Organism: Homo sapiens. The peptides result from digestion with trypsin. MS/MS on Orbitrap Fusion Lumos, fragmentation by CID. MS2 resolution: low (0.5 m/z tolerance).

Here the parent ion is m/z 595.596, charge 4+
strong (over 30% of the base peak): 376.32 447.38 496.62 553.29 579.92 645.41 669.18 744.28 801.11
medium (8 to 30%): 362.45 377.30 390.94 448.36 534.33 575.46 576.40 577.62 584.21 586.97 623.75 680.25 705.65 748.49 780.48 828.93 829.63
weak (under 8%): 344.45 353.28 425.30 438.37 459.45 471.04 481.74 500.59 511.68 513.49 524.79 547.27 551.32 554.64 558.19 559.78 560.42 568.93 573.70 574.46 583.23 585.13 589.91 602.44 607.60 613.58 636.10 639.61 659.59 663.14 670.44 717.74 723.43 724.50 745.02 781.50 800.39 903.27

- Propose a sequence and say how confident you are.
  #1 [TMT6plex]-GRPLHELNVLQLGM[Oxidation]EAK[TMT6plex]	98%

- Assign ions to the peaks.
  376.32 y1, 447.38 y2, 576.40 y3, 723.43 y4, 362.45 y4^2+, 780.48 y5, 390.94 y5^2+, 623.75 b9^2+, 680.25 b10^2+, 744.28 b11^2+, 496.62 b11^3+, 534.33 b12^3+, 828.93 b13^2+, 553.29 b13^3+, 645.41 b15^3+, 669.18 b16^3+, 425.30 b2-H2O, 377.30 y1 isotope, 448.36 y2 isotope, 781.50 y5 isotope

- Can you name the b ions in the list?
  b9, b10, b11, b12, b13, b15 and b16.

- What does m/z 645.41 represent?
  At m/z 645.41: b15^3+, corresponding to the first 15 residues (GRPLHELNVLQLGME), charge 3+.